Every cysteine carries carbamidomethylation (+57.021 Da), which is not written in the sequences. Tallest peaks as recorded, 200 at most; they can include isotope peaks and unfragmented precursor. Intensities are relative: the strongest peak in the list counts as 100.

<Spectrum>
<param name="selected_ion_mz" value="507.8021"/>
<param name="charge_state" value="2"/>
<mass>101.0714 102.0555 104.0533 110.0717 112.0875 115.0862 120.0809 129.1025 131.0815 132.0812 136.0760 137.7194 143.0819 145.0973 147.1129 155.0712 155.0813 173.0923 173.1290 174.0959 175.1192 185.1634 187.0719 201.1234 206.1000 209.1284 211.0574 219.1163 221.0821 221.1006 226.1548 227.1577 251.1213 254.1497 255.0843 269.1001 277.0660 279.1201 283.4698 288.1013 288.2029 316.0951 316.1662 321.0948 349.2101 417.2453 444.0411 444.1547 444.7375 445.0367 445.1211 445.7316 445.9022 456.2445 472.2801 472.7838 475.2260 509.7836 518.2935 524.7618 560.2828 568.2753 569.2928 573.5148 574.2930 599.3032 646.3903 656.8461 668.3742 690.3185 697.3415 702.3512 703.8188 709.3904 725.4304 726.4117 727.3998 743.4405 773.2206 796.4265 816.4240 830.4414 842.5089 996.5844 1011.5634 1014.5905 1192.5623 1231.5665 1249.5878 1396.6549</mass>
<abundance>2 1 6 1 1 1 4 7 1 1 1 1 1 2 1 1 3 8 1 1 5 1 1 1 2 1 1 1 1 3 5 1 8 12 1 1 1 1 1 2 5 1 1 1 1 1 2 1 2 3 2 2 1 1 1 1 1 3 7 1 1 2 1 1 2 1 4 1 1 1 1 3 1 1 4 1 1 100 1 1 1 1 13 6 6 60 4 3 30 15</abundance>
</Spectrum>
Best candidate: ATVPKTEIR [0.99]
PTMs: none | Formula: C44H79N13O14 | Calculated mass: 1013.5869 Da | Matched intensity: 63% | Backbone bonds with an ion: 8 of 8 | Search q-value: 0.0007 | Precursor neutral mass: 1013.590 Da
Peak assignments: 102.06: E immonium, 112.09: R-NH3 immonium, 145.10: a2, 155.08: b2-H2O, 173.09: b2, 173.13: internal TV-CO, 174.10: b2+i, 175.12: y1, 201.12: internal TV, 226.15: internal PK, 227.16: internal PK+i, 254.15: b3-H2O, 288.20: y2, 417.25: y3, 456.24: internal PKTE, 472.28: y8²⁺, 472.78: y8²⁺+i, 518.29: y4, 646.39: y5, 709.39: b7-H2O, 725.43: y6-H2O, 726.41: y6-NH3, 727.40: b7, 743.44: y6, 842.51: y7, 1014.59: precursor

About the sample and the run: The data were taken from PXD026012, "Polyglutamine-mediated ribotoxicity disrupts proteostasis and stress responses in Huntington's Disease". The study covers Homo sapiens and Mus musculus. Sample conditions: method: HCD, Orbitrap MS/MS peak list (MaxQuant). Proteolysis was carried out with trypsin. Fragments with a clear isotope pattern were recalculated as singly charged ions.